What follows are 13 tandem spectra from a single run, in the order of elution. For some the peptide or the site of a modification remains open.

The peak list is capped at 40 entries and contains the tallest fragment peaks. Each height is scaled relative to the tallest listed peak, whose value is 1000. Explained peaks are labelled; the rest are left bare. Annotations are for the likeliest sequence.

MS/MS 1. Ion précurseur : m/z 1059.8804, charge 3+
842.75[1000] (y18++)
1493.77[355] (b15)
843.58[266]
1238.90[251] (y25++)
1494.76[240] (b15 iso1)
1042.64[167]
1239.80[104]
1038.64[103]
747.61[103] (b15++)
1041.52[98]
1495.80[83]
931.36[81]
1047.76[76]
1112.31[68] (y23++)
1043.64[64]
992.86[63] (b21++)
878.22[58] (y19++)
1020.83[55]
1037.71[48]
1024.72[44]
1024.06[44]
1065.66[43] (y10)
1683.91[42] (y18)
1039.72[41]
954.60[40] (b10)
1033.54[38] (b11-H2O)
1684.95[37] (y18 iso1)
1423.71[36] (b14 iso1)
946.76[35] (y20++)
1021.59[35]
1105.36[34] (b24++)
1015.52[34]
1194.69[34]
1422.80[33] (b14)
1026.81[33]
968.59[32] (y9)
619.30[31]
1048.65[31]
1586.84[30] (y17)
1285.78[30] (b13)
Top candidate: GPSSSATLPRPPHHAPPGPAAGAPPPGC[+57.0215]ATLPR selected as M+1
Estimated confidence: 90%
Explained intensity: 64%
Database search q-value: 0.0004
Source protein: Proline-rich transmembrane protein 1 (Prrt1, O35449)
Stretches of unproven order: G1-L8, P9-R10, P11-H13, P17-A21, G22-A23, P25-R33

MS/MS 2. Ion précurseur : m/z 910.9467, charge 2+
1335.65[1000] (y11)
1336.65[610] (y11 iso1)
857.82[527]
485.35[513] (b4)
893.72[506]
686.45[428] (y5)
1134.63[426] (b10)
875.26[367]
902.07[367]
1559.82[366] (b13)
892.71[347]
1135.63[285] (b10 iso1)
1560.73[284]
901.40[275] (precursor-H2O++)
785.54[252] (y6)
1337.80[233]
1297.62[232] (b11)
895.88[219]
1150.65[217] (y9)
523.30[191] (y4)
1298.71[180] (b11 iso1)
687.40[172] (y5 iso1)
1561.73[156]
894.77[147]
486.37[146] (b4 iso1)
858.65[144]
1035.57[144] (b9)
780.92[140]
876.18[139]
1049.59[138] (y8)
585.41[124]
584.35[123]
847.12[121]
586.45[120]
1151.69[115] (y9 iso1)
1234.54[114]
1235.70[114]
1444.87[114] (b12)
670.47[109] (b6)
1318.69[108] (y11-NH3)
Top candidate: KIQDGQTTYVYFDNK selected as M+1
Estimated confidence: 99%
Explained intensity: 58%
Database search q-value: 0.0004
Source protein: Junctional adhesion molecule C (Jam3, Q9D8B7)
Stretches of unproven order: K1-D4, G5-Q6, T8-Y9, N14-K15

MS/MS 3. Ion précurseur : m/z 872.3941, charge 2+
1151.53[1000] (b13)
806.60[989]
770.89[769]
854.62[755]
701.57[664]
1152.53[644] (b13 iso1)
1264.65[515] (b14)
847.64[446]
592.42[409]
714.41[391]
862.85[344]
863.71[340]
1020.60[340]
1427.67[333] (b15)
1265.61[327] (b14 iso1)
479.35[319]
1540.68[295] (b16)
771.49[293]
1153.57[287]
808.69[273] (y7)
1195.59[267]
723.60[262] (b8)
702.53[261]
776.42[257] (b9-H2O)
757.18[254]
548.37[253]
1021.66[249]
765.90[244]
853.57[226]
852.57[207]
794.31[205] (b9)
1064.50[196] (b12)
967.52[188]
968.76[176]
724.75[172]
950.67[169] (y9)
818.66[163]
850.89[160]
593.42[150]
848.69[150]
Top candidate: YEGSGDGGAAAQSLYIAN
Estimated confidence: 90%
Explained intensity: 32%
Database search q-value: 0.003
Source protein: Fructose-bisphosphate aldolase C (Aldoc, P05063)
Stretches of unproven order: Y1-G8, A17-N18

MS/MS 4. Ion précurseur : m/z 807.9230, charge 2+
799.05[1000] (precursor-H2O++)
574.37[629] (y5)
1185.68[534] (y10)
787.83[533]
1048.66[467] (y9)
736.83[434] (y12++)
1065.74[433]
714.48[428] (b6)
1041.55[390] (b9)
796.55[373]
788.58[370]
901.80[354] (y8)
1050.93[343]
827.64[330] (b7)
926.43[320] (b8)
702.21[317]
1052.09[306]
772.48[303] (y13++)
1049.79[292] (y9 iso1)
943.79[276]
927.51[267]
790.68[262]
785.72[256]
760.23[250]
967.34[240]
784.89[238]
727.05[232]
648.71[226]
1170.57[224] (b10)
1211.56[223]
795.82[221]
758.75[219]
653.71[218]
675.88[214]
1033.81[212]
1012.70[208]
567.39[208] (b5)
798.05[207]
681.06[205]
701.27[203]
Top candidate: AALC[+71.0371]HFIVDELNAK
Estimated confidence: 70%
Competing matches: none of these, probability 30%

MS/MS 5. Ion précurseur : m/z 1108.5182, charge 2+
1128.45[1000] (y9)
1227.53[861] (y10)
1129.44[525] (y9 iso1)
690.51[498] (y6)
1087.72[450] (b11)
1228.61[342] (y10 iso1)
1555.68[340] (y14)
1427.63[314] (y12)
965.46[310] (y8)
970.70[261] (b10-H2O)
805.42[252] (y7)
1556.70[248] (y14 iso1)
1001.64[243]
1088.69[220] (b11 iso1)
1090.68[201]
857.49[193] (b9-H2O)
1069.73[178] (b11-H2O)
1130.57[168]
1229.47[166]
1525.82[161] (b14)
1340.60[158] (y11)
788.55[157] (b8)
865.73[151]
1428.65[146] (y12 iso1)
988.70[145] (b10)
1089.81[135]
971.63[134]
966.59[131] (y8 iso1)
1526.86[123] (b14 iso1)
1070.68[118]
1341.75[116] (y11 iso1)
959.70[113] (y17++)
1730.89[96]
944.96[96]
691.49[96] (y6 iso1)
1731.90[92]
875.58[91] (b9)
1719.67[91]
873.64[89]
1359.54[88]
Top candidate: LAIQAYGASIVYC[+57.0215]DPSDESR selected as M+1
Estimated confidence: 90%
Explained intensity: 80%
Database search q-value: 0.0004
Source protein: Serine racemase (Srr, Q9QZX7)
Stretches of unproven order: L1-I3, Q4-Y6, G7-A8, P15-R20

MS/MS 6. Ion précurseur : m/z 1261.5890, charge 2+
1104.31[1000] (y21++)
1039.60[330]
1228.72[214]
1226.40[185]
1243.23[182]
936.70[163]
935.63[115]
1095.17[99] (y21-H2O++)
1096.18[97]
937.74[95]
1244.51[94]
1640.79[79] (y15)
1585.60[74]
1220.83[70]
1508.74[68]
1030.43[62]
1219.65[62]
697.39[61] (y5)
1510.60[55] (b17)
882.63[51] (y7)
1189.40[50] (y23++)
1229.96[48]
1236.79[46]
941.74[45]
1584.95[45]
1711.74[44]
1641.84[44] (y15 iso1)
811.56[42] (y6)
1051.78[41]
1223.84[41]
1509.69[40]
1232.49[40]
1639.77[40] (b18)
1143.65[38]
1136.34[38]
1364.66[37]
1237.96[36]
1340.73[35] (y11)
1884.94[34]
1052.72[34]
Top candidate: GSGLPPEGADGSGVSELEANPFYDR selected as M+1
Estimated confidence: 90%
Explained intensity: 39%
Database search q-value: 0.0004
Source protein: ATP synthase mitochondrial F1 complex assembly factor 1 (Atpaf1, Q811I0)
Stretches of unproven order: G1-S2, G3-L4, P5-D10, G11-V14, S15-L17, P21-R25

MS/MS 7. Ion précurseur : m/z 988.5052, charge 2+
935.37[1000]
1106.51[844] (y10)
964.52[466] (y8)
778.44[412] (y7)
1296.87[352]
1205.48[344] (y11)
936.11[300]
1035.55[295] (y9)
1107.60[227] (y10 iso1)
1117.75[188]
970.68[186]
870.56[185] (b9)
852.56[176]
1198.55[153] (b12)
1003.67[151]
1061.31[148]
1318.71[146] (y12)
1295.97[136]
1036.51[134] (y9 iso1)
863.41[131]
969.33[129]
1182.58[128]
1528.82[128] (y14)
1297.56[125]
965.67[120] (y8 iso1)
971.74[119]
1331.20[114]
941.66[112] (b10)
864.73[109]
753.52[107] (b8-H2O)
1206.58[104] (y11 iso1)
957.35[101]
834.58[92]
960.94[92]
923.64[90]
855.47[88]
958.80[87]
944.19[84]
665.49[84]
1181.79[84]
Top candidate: TN[+0.9840]GSSPLLVAAWGAC[+57.0215]TLTR
Estimated confidence: 85%
Competing matches: none of these, probability 15%
Explained intensity: 47%
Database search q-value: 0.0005
Source protein: ATP-dependent (S)-NAD(P)H-hydrate dehydratase (Naxd, Q9CZ42)
Stretches of unproven order: T1-S5, P6-L7, G13-R19

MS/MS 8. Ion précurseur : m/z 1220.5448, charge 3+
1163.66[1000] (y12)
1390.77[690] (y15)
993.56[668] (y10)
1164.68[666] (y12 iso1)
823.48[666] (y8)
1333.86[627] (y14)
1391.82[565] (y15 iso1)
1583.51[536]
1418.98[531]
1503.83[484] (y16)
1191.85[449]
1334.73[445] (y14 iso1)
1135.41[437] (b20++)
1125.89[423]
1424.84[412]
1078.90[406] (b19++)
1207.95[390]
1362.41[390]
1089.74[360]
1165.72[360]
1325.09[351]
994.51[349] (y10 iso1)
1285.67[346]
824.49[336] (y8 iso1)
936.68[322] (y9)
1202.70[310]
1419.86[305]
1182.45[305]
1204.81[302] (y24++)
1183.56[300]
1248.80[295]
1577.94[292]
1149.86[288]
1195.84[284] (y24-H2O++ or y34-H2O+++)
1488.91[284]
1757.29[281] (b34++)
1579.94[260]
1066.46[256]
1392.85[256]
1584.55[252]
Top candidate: GHSELDTAFMYC[+57.0215]DGQ[+0.9840]SENILGGLGLGLGSGDC[+57.0215]TVK
Estimated confidence: 35%
Competing matches: GHSELDTAFMYC[+57.0215]DGQSEN[+0.9840]ILGGLGLGLGSGDC[+57.0215]TVK, probability 30%; none of these, probability 35%

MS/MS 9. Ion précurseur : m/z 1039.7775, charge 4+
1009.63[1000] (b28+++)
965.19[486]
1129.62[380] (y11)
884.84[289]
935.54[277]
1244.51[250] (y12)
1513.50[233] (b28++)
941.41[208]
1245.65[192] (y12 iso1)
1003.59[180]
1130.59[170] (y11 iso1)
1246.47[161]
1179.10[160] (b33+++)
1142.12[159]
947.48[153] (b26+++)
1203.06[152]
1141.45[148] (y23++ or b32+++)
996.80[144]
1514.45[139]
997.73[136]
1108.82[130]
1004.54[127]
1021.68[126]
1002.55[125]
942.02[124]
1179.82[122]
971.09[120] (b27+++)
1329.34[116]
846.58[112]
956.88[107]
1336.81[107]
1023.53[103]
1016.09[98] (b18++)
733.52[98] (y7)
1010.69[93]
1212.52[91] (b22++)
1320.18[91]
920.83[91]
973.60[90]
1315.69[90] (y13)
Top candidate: ATHDLHLWALTLTYHVASAHLAIDSTADPEAVLAEASSR selected as M+2
Estimated confidence: 90%
Explained intensity: 44%
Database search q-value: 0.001
Source protein: Probable proton-coupled zinc antiporter SLC30A3 (Slc30a3, P97441)
Stretches of unproven order: A1-S18, A19-A22, I23-T26, P29-V32, A34-R39

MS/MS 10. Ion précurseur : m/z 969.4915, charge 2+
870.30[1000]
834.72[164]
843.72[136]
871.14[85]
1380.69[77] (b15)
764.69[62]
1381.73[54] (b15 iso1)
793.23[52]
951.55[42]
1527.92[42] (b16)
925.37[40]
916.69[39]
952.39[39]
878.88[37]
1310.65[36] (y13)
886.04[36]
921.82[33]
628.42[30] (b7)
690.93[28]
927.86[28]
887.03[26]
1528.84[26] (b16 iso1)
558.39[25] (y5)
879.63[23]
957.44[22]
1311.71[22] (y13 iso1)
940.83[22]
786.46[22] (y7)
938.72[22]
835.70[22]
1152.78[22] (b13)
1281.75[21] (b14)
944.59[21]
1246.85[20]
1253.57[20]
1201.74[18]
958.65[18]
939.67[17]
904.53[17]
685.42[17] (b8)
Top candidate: LGFGGPVGPEAGLEVFGTAY
Estimated confidence: 90%
Explained intensity: 16%
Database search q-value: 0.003
Source protein: Glycerol-3-phosphate phosphatase (Pgp, Q8CHP8)
Stretches of unproven order: L1-V7, P9-L13, G17-Y20

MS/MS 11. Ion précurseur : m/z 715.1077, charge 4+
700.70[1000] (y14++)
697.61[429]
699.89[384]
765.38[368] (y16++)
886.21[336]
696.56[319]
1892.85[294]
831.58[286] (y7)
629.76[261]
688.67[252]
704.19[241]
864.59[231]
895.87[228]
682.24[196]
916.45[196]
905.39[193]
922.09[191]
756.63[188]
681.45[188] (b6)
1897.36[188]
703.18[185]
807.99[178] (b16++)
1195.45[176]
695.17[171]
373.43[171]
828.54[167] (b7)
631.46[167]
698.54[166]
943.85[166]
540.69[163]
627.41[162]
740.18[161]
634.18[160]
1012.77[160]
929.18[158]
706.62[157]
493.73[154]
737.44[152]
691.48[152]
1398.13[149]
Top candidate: SPFYVSFLAGC[+57.0215]VAGSAAAVAVNPC[+57.0215]DVVK selected as M+1
Estimated confidence: 45%
Competing matches: none of these, probability 55%

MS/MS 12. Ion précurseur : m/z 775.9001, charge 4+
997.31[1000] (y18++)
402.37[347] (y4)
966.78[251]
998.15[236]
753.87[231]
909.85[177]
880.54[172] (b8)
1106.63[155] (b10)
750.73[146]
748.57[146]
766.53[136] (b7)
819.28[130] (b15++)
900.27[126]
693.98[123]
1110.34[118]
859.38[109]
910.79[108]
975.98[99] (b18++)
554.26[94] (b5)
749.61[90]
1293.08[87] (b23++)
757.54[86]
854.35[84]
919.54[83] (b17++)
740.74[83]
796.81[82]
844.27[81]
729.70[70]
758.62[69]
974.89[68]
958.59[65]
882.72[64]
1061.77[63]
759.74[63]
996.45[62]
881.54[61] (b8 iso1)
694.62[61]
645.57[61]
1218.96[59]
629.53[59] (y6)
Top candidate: VYGSFLVNPEPGYN[+0.9840]VSLLYDLENLPASK selected as M+1
Estimated confidence: 60%
Competing matches: VYGSFLVNPEPGYNVSLLYDLENLPASK selected as M+2, probability 25%; none of these, probability 15%
Source protein: Actin-related protein 2/3 complex subunit 2 (Arpc2, Q9CVB6)

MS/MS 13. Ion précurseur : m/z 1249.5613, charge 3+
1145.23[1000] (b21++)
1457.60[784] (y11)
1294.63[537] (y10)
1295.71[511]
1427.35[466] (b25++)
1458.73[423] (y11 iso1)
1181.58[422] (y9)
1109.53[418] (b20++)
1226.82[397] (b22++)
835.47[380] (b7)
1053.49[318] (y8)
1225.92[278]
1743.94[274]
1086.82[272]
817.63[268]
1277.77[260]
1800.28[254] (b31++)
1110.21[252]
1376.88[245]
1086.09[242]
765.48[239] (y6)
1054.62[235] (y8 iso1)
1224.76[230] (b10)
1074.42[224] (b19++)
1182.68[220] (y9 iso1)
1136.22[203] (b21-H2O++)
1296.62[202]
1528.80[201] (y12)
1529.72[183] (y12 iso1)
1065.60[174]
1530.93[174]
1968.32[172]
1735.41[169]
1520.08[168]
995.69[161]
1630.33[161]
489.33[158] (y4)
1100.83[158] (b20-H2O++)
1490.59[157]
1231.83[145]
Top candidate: SPLTIC[+57.0215]YPEYAGSNTYEEAAAYIQC[+57.0215]QFEDLNK selected as M+1
Estimated confidence: 85%
Competing matches: none of these, probability 15%
Explained intensity: 63%
Source protein: Guanine nucleotide-binding protein G(i) subunit alpha-1 (Gnai1, B2RSH2)
Stretches of unproven order: S1-Y7, P8-Y10, A11-A19, F27-E28, D29-N31

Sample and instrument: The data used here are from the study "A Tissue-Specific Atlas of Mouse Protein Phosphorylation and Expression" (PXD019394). Species sampled: Mus musculus. Sample details: run type: fraction series; material: brain; extract: whole proteome, in-gel tryptic digest; fraction: 9. Digestion enzyme: trypsin. The fragmentation method was CID, and the measurements were made on LTQ Orbitrap. The fragment scans are low resolution (about ±0.5 m/z).